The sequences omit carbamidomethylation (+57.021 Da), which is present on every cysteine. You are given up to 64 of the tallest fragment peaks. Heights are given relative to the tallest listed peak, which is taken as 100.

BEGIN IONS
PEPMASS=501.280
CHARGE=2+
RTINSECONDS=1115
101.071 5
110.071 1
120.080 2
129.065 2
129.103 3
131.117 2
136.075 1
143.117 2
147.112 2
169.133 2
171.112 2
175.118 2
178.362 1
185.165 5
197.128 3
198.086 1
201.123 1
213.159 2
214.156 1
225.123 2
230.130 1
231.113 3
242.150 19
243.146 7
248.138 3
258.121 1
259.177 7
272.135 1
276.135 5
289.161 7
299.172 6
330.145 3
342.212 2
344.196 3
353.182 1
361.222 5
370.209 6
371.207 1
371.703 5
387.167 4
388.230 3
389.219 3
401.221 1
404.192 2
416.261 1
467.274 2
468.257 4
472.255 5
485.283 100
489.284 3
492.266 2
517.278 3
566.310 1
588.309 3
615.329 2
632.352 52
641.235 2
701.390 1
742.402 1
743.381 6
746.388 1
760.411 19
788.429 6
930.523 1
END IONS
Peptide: QISRDINR (60%)
Fragment annotation: 101.071 a1+; 175.118 y1+; 201.123 internal IS; 214.156 a2+; 225.123 b2-NH3+; 242.150 b2+; 243.146 b4++; 272.135 y2-NH3+; 289.161 y2+; 371.703 y6-H2O++; 467.274 b4-H2O+; 468.257 b4-NH3+; 485.283 b4+; 492.266 parent-H2O++; 517.278 y4+; 742.402 y6-H2O+; 743.381 y6-NH3+; 760.411 y6+

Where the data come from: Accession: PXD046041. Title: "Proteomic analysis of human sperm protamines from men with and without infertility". Organism(s): Homo sapiens. Digestion: trypsin. Which instrument? Orbitrap Fusion Lumos.